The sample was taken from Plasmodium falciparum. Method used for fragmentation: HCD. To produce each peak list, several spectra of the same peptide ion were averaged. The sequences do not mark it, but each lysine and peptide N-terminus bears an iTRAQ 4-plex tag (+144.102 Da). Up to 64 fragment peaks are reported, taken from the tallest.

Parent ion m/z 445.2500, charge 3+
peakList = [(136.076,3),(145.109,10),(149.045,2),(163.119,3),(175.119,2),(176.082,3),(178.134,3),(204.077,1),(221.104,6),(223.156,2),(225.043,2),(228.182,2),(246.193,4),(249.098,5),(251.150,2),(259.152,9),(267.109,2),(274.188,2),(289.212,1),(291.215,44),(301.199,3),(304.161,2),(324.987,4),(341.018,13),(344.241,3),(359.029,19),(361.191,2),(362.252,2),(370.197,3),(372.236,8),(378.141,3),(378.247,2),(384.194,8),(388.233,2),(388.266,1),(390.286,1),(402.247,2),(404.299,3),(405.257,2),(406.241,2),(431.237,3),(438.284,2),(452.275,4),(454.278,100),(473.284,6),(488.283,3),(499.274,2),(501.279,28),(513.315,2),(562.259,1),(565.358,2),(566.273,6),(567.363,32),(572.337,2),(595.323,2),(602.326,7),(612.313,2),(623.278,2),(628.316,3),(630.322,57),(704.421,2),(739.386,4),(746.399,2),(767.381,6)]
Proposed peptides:
1) NIEEHIYK	very high
Mods: only the fixed ones | Elemental formula: C55[13C]6H96N14[15N]2O17 | Explained intensity: 73% | Bonds covered: 7 of 7 | Stretches of unproven order: none
Ions assigned:
m/z 454.278: y2
m/z 630.322: b4
m/z 291.215: y1
m/z 567.363: y3
m/z 501.279: b3
m/z 145.109: tag ion
m/z 259.152: b1
m/z 372.236: b2
m/z 384.194: b5²⁺
m/z 602.326: a4
m/z 473.284: a3
m/z 767.381: b5
m/z 249.098: int(EH-H2O)
m/z 739.386: a5
m/z 344.241: a2
m/z 136.076: imm(Y)
m/z 704.421: y4
m/z 274.188: y1-NH3
m/z 612.313: b4-H2O
m/z 223.156: int(HI-CO)
m/z 267.109: int(EH)
m/z 251.150: int(HI)